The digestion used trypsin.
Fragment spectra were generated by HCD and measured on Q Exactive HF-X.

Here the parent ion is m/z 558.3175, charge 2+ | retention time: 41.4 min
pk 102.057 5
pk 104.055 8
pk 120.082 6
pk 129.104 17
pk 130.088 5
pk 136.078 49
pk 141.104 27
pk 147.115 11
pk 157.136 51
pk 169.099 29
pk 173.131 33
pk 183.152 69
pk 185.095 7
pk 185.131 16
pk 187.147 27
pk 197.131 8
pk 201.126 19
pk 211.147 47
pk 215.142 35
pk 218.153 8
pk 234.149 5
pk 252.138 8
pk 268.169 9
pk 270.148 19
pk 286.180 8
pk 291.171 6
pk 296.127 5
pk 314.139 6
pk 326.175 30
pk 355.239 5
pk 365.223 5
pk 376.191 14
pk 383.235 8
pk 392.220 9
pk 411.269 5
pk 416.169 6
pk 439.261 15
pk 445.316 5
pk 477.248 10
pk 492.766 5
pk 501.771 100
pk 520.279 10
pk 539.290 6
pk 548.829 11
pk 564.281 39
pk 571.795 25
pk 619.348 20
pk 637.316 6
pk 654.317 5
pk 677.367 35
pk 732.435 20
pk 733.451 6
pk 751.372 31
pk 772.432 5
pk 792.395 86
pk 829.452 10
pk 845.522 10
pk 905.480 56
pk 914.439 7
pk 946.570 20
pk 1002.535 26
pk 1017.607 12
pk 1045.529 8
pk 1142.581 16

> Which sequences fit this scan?
- IPLDLSTNSR, 90%

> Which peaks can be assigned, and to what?
m/z 501.771: y9^2+
m/z 792.395: y7
m/z 183.152: a2
m/z 905.480: y8
m/z 211.147: b2
m/z 564.281: y5
m/z 677.367: y6
m/z 326.175: int PLD
m/z 1002.535: y9
m/z 439.261: b4
m/z 477.248: y4
m/z 492.766: y9-H2O^2+
Probable second peptide in the scan: SLYPDTFSGK (2+), giving y1 147.115, b2 201.126, y3 291.171, y5 539.290, y6 654.317, y7 751.372, y8 914.439